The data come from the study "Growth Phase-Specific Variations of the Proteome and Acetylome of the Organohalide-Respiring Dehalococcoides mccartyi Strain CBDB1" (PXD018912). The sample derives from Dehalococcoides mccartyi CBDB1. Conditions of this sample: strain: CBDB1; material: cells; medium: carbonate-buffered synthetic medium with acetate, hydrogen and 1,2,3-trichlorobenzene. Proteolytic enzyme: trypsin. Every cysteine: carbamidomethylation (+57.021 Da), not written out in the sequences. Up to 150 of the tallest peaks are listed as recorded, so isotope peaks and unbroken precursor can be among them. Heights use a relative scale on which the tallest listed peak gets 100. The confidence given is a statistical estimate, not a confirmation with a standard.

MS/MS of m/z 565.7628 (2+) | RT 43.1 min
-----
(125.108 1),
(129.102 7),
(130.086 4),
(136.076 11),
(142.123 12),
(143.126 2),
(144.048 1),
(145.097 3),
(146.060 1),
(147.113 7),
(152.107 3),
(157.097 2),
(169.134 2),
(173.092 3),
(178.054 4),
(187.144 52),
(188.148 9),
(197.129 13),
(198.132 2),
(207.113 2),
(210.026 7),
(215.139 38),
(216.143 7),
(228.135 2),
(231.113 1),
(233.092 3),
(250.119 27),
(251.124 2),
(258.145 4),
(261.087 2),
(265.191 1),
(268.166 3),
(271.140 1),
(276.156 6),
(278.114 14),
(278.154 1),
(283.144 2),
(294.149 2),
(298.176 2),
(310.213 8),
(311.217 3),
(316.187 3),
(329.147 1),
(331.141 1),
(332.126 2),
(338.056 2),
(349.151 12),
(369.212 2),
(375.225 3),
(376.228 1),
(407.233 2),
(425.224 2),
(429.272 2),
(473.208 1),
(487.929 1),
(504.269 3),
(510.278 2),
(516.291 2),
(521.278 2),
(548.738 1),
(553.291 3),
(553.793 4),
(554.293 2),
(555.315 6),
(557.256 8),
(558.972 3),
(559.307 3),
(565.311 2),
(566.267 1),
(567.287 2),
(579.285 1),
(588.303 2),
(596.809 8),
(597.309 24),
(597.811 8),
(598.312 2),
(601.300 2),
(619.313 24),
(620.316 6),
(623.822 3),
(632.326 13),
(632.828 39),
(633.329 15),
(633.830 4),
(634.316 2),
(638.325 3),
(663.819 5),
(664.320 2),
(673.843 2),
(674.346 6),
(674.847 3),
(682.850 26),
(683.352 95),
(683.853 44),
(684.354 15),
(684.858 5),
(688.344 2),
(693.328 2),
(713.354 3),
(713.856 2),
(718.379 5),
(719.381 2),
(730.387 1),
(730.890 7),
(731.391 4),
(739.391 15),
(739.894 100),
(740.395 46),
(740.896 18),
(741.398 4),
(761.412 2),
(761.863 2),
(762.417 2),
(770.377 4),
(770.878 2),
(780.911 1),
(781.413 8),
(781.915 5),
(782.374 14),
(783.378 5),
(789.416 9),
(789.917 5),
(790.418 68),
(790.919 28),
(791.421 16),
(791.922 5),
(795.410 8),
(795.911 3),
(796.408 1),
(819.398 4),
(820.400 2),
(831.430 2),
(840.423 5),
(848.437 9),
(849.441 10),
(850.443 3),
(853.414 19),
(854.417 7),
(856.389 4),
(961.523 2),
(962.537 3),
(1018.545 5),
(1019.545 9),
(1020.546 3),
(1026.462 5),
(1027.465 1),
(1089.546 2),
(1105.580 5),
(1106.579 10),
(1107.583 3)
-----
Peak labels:
129.10 y1-18
130.09 y1-17
136.08 imm Y
147.11 y1
250.12 a2
251.12 a2 13C
261.09 b2-17
278.11 b2
294.15 y2
331.14 b3-18
332.13 b3-17
349.15 b3
407.23 y3
555.32 y5-64
557.26 precursor-17^2+
601.30 y5-18
619.31 y5
620.32 y5 13C
718.38 y6-64
719.38 y6-64 13C
782.37 y6
783.38 y6 13C
789.42 y7-64
853.41 y7
854.42 y7 13C
Matches:
- NYAYPDLM[Oxidation]K, probability 0.99
PTMs: oxidation on M8; Elemental formula: C51H75N11O16S; Error: -0.3 ppm; Intensity explained: 16%; Backbone bonds with an ion: 6 of 8; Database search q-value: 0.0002; Taxon: Dehalococcoides mccartyi
Another precursor seems to contribute: ITITASSGLSKEEVEK, 3+, precursor 564.64. Ions: b2 215.14, y2 276.16, y3 375.23, b4 429.27, y4 504.27, b8 731.39, y7 848.44, y8 961.52, y9 1018.55, y10 1105.58